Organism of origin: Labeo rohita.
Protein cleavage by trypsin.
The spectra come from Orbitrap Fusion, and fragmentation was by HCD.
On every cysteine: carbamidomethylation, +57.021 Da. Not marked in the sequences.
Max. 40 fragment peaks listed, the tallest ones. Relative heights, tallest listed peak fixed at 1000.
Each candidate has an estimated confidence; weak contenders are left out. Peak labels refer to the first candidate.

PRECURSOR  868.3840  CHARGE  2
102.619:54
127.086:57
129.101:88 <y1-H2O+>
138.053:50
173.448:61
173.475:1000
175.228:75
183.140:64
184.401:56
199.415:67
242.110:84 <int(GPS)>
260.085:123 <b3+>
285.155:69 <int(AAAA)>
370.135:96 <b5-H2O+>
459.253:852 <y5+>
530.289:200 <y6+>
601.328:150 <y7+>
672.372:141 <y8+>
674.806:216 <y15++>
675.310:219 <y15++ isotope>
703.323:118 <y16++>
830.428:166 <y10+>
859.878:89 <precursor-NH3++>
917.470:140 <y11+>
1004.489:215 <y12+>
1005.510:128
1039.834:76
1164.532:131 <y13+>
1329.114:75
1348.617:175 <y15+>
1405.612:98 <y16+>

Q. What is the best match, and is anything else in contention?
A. SGDAGPSCSSSAAAAPGSAK
Estimated confidence: secure, 99%
Competing matches: none found

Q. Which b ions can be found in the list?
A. b3.

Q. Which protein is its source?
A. protein-serine/threonine phosphatase (H4Q32_008899, A0ABQ8M3R2), residues 254 to 273 (shared; other genes: 1).

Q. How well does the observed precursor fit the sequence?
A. The error is +3.2 ppm relative to the theoretical m/z of 868.3812.

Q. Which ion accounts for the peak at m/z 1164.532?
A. m/z 1164.532 is assigned as y13+, that is, the last 13 residues (CSSSAAAAPGSAK), charge 1+.